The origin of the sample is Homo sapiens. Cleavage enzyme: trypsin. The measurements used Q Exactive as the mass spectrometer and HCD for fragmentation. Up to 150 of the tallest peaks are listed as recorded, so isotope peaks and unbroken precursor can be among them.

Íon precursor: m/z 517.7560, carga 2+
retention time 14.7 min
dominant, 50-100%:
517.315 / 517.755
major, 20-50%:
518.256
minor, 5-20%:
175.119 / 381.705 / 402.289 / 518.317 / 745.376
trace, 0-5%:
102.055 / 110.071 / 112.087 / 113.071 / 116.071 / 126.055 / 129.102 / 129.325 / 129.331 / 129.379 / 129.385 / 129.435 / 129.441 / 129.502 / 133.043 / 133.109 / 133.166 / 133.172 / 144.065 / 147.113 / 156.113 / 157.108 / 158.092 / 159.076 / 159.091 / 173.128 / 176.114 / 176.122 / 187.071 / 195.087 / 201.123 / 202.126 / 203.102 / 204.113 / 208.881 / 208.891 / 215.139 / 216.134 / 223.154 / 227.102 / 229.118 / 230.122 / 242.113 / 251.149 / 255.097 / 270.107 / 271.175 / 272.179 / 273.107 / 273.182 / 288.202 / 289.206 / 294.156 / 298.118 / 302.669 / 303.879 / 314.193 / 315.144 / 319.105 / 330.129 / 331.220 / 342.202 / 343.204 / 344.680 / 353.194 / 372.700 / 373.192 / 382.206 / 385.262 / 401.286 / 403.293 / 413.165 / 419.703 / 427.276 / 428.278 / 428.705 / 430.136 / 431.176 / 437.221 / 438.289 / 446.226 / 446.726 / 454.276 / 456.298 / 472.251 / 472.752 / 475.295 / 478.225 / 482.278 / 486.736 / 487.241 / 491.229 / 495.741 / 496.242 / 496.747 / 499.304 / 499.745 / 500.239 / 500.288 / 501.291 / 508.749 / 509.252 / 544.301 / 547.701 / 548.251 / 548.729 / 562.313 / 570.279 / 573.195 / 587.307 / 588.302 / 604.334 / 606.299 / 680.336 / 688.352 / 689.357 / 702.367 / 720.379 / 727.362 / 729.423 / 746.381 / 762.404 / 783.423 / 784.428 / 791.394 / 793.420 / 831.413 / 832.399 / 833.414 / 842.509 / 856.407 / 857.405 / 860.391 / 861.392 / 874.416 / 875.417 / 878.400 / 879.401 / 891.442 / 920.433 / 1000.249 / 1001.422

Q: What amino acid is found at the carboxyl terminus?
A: R = arginine.

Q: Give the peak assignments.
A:
175.119 → y1+
331.220 → y2+
604.334 → y4+
302.669 → y4++
353.194 → y5++
762.404 → y6+
381.705 → y6++
891.442 → y7+
446.226 → y7++
144.065 → b1+
273.107 → b2+
330.129 → b3+
431.176 → b4+
860.391 → b7+
157.108 → y1-H2O+
158.092 → y1-NH3+
314.193 → y2-NH3+
427.276 → y3-NH3+
587.307 → y4-NH3+
294.156 → y4-NH3++
688.352 → y5-NH3+
344.680 → y5-NH3++
745.376 → y6-NH3+
372.700 → y6-H2O++
373.192 → y6-NH3++
874.416 → y7-NH3+
437.221 → y7-H2O++
255.097 → b2-H2O+
413.165 → b4-H2O+
573.195 → b5-H2O+
116.071 → a1+
832.399 → a7+
508.749 → precursor-H2O++
517.755 → precursor++
159.076 → internal GT
187.071 → internal EG
319.105 → internal GTC(cam)
102.055 → imm(E)
112.087 → imm(R-NH3)
133.043 → imm(C(cam))
176.122 → y1+ 13C
382.206 → y6++ 13C
428.278 → y3-NH3+ 13C
446.726 → y7++ 13C
509.252 → precursor-H2O++ 13C
518.256 → precursor++ 13C
689.357 → y5-NH3+ 13C
746.381 → y6-NH3+ 13C
861.392 → b7+ 13C
875.417 → y7-NH3+ 13C

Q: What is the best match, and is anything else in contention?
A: (ac)-TEGTC(cam)LRR
Probability correct: 99%
Runners-up: none

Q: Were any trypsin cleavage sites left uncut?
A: Missed sites: 1, after R7.

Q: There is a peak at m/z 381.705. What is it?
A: The signal at m/z 381.705 corresponds to y6++, namely the last 6 residues (GTCLRR), charge 2+.

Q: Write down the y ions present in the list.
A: y1, y2, y4, y5, y6 and y7.